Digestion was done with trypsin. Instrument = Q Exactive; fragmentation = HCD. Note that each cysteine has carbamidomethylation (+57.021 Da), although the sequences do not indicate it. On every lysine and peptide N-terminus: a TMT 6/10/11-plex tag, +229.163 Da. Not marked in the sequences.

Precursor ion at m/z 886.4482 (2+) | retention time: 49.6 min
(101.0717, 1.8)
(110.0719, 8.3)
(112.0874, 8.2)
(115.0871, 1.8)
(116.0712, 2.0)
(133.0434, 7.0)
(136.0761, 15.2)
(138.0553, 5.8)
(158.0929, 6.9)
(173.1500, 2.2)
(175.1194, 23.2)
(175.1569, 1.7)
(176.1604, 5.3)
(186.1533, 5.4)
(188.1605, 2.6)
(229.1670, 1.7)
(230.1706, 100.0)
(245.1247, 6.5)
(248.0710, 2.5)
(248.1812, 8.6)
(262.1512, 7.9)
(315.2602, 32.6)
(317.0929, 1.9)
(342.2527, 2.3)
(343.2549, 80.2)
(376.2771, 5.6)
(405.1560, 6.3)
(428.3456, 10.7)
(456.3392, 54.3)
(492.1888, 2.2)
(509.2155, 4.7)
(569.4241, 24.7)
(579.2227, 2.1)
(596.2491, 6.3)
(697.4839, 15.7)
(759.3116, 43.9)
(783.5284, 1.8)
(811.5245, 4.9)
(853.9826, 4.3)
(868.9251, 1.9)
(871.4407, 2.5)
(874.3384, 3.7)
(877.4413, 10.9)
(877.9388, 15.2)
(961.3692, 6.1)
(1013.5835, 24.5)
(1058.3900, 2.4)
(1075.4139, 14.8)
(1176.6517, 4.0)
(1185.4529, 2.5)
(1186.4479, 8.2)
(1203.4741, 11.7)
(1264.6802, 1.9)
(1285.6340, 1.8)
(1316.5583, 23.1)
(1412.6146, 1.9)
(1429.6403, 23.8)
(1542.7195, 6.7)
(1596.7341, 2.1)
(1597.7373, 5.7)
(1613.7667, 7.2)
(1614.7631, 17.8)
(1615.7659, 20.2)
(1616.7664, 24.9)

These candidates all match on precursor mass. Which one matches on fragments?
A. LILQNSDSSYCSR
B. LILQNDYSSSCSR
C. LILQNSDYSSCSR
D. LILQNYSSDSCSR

C. Compare the matched b and y ions: 15 for A, 15 for B, 18 for C and 13 for D.

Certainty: secure
Fragment ions: 175.1194 -> y1 +R | 262.1512 -> y2 +S | 509.2155 -> y4 +SC | 596.2491 -> y5 +S | 759.3116 -> y6 +Y | 874.3384 -> y7 +D | 961.3692 -> y8 +S | 1075.4139 -> y9 +N | 1203.4741 -> y10 +Q | 1316.5583 -> y11 +L | 1429.6403 -> y12 +I | 343.2549 -> b1 +L | 456.3392 -> b2 +I | 569.4241 -> b3 +L | 697.4839 -> b4 +Q | 811.5245 -> b5 +N | 1013.5835 -> b7 +SD | 1176.6517 -> b8 +Y | 158.0929 -> y1-NH3 | 245.1247 -> y2-NH3 | 405.1560 -> y3-NH3 | 492.1888 -> y4-NH3 | 579.2227 -> y5-NH3 | 1058.3900 -> y9-NH3 | 1185.4529 -> y10-H2O | 1186.4479 -> y10-NH3 | 1412.6146 -> y12-NH3 | 315.2602 -> a1 | 428.3456 -> a2 | 783.5284 -> a5 | 877.4413 -> precursor-H2O++ | 877.9388 -> precursor-NH3++ | 248.0710 -> int SC | 101.0717 -> imm Q | 112.0874 -> imm R-NH3 | 133.0434 -> imm C(cam) | 136.0761 -> imm Y | 230.1706 -> whole tag